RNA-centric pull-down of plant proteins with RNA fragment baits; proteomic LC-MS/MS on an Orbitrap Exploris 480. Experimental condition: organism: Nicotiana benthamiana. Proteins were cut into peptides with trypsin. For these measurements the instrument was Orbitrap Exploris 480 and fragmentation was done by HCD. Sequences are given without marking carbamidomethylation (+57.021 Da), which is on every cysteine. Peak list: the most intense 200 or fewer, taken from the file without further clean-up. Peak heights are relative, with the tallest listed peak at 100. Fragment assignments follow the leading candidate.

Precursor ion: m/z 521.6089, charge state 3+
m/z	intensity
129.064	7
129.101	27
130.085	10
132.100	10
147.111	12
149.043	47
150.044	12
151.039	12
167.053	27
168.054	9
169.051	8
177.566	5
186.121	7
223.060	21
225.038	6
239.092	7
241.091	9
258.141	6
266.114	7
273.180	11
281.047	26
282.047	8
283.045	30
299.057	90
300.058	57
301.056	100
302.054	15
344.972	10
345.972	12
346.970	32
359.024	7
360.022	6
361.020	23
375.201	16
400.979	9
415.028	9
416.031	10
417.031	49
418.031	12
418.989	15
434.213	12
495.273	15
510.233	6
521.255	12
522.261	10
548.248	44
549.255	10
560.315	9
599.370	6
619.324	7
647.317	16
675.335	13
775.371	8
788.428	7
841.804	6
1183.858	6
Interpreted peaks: 147.111 y1 +K, 375.201 y3 +PM, 560.315 y5 +GK, 675.335 y6 +D, 788.428 y7 +L, 434.213 b3 +RYN, 548.248 b4 +N, 647.317 b5 +V, 775.371 b6 +Q, 129.101 y1-H2O, 130.085 y1-NH3, 266.114 b4-NH3^2, 619.324 a5, 549.255 b4 iso1
Top candidate: RYNNVQLDGKPMK, probability 99%
Mods: none | Formula: C67H111N21O20S | Calculated monoisotopic mass: 1561.8035 Da | Precursor error: +0.9 ppm | Explained intensity: 20% | Cleavages seen: 8 of 12 | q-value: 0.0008 | Observed mass: 1561.805 Da | Order not shown by the fragments: R1-N3, G9-K10, P11-M12